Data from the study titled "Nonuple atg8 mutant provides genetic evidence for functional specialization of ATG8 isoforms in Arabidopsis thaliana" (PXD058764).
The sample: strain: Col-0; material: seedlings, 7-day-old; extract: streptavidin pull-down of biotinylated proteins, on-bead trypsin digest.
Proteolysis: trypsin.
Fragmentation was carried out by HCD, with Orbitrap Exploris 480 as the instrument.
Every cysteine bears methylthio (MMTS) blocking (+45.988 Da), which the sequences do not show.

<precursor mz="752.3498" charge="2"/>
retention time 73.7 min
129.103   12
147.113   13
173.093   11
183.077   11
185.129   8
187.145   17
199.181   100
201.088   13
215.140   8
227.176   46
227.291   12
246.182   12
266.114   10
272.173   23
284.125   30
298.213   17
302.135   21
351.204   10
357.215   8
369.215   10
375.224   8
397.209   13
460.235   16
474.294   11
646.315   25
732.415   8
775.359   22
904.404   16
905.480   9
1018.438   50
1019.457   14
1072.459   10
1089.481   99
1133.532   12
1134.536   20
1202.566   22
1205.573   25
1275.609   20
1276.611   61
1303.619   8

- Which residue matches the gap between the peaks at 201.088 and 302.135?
  Between the peaks lies a gap of 101.047, matching threonine (T), for which the residue mass is 101.048.

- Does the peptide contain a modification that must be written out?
  No, nothing to report.

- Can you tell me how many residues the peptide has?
  13 residues.

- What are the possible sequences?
  EATIANEEWGMPR (confidence 99%)

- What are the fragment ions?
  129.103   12 unknown
147.113   13 unknown
173.093   11 a2+
183.077   11 b2-H2O+
185.129   8 int. IA
187.145   17 int. TI-CO
199.181   100 unknown
201.088   13 b2+
215.140   8 int. TI
227.176   46 unknown
227.291   12 unknown
246.182   12 unknown
266.114   10 unknown
272.173   23 y2+
284.125   30 b3-H2O+
298.213   17 unknown
302.135   21 b3+
351.204   10 unknown
357.215   8 int. ATIA
369.215   10 unknown
375.224   8 unknown
397.209   13 b4-H2O+
460.235   16 y4+
474.294   11 unknown
646.315   25 y5+
732.415   8 unknown
775.359   22 y6+
904.404   16 y7+
905.480   9 unknown
1018.438   50 y8+
1019.457   14 unknown
1072.459   10 y9-NH3+
1089.481   99 y9+
1133.532   12 unknown
1134.536   20 unknown
1202.566   22 y10+
1205.573   25 unknown
1275.609   20 unknown
1276.611   61 unknown
1303.619   8 y11+

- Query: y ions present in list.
  y2, y4, y5, y6, y7, y8, y9, y10 and y11.

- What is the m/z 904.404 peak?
  The peak at m/z 904.404 is the ion y7+, which here means the last 7 residues (EEWGMPR), charge 1+.

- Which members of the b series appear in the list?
  b2 and b3.

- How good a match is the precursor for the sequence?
  The calculated value is m/z 752.3485, and the resulting error is +1.8 ppm.